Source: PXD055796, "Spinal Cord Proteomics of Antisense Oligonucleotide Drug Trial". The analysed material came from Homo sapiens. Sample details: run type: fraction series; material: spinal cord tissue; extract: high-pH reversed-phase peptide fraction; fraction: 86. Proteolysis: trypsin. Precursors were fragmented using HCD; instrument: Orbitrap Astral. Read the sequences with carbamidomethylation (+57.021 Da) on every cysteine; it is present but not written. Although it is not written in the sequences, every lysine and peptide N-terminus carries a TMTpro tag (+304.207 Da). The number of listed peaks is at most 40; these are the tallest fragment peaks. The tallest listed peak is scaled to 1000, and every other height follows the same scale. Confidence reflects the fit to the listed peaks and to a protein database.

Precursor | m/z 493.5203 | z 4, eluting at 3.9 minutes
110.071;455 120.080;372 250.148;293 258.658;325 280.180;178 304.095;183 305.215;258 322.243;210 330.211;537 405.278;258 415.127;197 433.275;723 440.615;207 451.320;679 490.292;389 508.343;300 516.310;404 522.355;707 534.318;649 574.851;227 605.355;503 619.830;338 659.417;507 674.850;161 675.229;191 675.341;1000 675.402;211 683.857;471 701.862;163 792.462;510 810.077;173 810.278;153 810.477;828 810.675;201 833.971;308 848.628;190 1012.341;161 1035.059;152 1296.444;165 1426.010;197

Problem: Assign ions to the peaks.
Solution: imm(H) (110.071) | int. GMD (304.095) | whole tag (305.215) | y3++ (330.211) | a1 (405.278) | b1 (433.275) | y1 (451.320) | b2-H2O (516.310) | y2 (522.355) | b2 (534.318) | b3 (605.355) | y8++ (619.830) | y3 (659.417) | y9-H2O++ (674.850) | y9-NH3++ (675.341) | y9++ (683.857)

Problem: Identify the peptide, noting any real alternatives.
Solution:
1) QTAQGMDYLHAK [0.99]

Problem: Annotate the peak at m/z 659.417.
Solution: Ion y3 is the peak at m/z 659.417: the last 3 residues (HAK), charge 1+.

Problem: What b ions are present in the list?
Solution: b1, b2 and b3.

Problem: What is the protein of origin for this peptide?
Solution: Serine/threonine-protein kinase A-Raf (ARAF, P10398), residues 412 to 423 (not unique: other genes encoding it, 2).